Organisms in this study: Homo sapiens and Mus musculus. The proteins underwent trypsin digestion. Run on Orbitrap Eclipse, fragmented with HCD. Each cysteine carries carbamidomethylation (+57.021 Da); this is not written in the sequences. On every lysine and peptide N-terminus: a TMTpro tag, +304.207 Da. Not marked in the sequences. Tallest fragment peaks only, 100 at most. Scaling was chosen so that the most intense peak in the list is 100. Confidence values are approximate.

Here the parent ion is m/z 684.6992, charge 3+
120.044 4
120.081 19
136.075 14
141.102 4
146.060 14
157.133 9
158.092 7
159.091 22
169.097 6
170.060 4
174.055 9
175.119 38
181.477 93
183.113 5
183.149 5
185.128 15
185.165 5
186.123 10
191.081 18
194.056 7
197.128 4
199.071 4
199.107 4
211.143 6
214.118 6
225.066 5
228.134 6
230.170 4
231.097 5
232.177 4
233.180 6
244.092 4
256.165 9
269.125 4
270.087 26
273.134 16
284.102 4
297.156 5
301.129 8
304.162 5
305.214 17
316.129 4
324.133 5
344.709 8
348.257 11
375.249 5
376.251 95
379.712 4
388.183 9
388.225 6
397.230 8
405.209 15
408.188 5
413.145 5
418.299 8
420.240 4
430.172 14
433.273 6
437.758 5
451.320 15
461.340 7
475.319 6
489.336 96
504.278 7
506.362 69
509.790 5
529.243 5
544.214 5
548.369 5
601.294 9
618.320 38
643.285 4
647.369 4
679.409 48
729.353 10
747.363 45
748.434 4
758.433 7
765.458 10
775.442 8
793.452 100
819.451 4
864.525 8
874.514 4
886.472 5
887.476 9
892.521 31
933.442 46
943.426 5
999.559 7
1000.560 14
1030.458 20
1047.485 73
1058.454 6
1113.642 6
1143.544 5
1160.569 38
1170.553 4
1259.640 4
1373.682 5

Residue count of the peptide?
The peptide has 14 residues.

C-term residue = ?
Residue: arginine (R).

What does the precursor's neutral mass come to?
The neutral mass is 2051.076 Da, from (m/z − 1.00728) × 3.

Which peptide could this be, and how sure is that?
AIW[+3.9949]NVINWENVTER (0.90)

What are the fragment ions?
158.092 y(1)-NH3
159.091 imm(W)
175.119 y(1)
186.123 int. NV-CO
214.118 int. NV
228.134 int. IN
231.097 int. TE
244.092 int. EN
273.134 int. NW-CO
301.129 int. NW
304.162 y(2)
305.214 tag ion
316.129 int. WE
348.257 a(1)
376.251 b(1)
388.183 y(3)-NH3
405.209 y(3)
430.172 int. NWE
461.340 a(2)
489.336 b(2)
504.278 y(4)
529.243 int. WENV
544.214 int. NWEN
601.294 y(5)-NH3
618.320 y(5)
679.409 b(3)
729.353 y(6)-H2O
747.363 y(6)
765.458 a(4)
775.442 b(4)-H2O
793.452 b(4)
864.525 a(5)
874.514 b(5)-H2O
892.521 b(5)
933.442 y(7)
1030.458 y(8)-NH3
1047.485 y(8)
1143.544 y(9)-NH3
1160.569 y(9)
1259.640 y(10)
1373.682 y(11)

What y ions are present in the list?
y1, y2, y3, y4, y5, y6, y7, y8, y9, y10 and y11.

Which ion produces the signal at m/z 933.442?
Ion y(7) is the peak at m/z 933.442: the last 7 residues (WENVTER), charge 1+.